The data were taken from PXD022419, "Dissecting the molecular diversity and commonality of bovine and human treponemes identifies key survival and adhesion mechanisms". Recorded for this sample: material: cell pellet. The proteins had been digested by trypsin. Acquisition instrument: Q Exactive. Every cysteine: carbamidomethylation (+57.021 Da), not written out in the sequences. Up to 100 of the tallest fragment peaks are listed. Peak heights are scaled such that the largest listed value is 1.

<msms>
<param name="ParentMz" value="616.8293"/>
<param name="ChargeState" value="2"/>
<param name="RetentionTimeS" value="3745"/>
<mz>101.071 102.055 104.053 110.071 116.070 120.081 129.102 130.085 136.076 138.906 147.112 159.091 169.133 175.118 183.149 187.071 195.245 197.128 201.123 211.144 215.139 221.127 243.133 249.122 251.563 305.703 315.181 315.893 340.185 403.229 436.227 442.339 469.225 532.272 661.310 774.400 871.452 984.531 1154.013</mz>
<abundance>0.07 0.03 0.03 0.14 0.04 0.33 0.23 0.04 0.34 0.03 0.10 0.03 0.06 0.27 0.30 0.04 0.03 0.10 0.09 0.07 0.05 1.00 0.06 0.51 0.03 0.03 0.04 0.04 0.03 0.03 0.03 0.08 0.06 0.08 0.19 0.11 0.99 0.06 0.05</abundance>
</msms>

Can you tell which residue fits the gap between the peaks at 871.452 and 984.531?
Subtraction gives 113.079, which matches the residue mass of leucine or isoleucine (L/I) (113.084).

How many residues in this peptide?
10 residues in total.

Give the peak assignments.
[(102.055, "E immonium"), (120.081, "F immonium"), (175.118, "y1"), (183.149, "internal LP-CO"), (211.144, "internal LP"), (215.139, "internal IE-CO"), (221.127, "a2"), (243.133, "internal IE"), (249.122, "b2"), (340.185, "internal PIE"), (403.229, "y3"), (436.227, "y7(2+)"), (469.225, "internal PIEE"), (532.272, "y4"), (661.310, "y5"), (774.400, "y6"), (871.452, "y7"), (984.531, "y8")]

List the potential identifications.
TFLPIEEIDR - 0.99

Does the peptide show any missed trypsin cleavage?
Zero.

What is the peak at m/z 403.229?
m/z: 403.229 | Ion: y3 | Description: the last 3 residues (IDR), charge 1+

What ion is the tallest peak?
m/z 221.127 = a2; the first 2 residues (TF), charge 1+, minus CO.

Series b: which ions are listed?
b2.